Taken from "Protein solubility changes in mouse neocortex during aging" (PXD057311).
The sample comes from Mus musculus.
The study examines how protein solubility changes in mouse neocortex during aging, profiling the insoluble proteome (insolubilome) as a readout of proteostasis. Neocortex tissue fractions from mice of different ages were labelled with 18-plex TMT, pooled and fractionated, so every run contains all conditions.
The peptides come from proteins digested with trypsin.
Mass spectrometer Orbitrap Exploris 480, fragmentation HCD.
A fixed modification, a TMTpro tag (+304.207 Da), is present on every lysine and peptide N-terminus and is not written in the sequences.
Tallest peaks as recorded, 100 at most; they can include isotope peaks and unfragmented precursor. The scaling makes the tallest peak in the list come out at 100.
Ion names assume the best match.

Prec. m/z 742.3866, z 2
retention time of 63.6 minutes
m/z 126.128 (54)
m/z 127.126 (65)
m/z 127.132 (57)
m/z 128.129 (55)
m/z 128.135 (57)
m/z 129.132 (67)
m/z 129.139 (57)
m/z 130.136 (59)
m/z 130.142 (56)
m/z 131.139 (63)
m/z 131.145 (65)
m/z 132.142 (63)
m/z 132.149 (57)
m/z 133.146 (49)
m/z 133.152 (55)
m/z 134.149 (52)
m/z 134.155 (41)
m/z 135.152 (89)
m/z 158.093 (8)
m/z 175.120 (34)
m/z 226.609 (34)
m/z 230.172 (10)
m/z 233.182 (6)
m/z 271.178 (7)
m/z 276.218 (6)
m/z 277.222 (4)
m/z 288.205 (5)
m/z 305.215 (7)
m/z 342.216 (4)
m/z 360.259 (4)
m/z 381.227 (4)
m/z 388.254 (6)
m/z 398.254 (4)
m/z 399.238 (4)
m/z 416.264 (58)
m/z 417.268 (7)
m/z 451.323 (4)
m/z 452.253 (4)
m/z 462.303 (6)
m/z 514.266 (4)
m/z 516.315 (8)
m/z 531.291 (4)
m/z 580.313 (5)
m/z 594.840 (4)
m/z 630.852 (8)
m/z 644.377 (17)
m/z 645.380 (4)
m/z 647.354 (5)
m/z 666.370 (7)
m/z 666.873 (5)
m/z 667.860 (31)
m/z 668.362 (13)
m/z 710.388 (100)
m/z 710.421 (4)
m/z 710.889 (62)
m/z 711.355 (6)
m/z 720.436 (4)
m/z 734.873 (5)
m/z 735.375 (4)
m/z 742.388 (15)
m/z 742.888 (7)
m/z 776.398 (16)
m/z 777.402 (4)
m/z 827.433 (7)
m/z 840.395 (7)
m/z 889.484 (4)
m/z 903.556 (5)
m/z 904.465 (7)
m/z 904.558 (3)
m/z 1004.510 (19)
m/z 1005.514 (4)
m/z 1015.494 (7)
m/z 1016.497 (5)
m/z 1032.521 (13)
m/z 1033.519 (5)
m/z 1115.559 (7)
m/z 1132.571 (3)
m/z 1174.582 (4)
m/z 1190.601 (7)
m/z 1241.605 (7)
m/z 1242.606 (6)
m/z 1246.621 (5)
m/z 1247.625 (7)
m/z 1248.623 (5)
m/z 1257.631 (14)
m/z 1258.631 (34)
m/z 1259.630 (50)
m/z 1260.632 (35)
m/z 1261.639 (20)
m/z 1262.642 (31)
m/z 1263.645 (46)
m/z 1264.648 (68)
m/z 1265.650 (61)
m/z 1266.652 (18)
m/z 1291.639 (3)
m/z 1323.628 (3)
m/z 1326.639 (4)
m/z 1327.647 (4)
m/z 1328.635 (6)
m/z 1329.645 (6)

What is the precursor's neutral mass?
1482.759 Da, which is the difference m/z − 1.00728 multiplied by 2.

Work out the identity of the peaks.
y1 (175.120); y2 (288.205); y3 (416.264); y4 (531.291); y5 (644.377); y7 (904.465); y8 (1032.521); b1 (452.253); b2 (580.313); b3 (711.355); b4 (840.395); y1-NH3 (158.093); y2-NH3 (271.178); y3-H2O (398.254); y3-NH3 (399.238); y4-NH3 (514.266); y8-NH3 (1015.494); b2-CH4SO (516.315); b3-CH4SO (647.354); b4-CH4SO (776.398); b5-CH4SO (889.484); b6-CH4SO (1004.510); b7-CH4SO (1132.571); b8-H2O (1291.639); parent-CH4SO(2+) (710.388); parent(2+) (742.388); cleaved tag (305.215); reporter ion (126.128); reporter ion (127.126); reporter ion (127.132); reporter ion (128.129); reporter ion (128.135); reporter ion (129.132); reporter ion (129.139); reporter ion (130.136); reporter ion (130.142); reporter ion (131.139); reporter ion (131.145); reporter ion (132.142); reporter ion (132.149); reporter ion (133.146); reporter ion (133.152); reporter ion (134.149); reporter ion (134.155); reporter ion (135.152); y3 M+1 (417.268); y5 M+1 (645.380); parent-CH4SO(2+) M+1 (710.889); parent(2+) M+1 (742.888); b4-CH4SO M+1 (777.402); b6-CH4SO M+1 (1005.514); y8-NH3 M+1 (1016.497); y8 M+1 (1033.519)

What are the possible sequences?
M[Oxidation]QMEIDQLR
Est. probability: 0.99

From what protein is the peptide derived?
Liprin-alpha-3 (Ppfia3, P60469), residues 490 to 498.

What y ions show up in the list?
y1, y2, y3, y4, y5, y7 and y8.

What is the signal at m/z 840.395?
The signal at m/z 840.395 corresponds to b4, namely the first 4 residues (MQME), charge 1+.

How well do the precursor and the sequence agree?
Since the calculated m/z is 742.3820, the error works out to +6.1 ppm.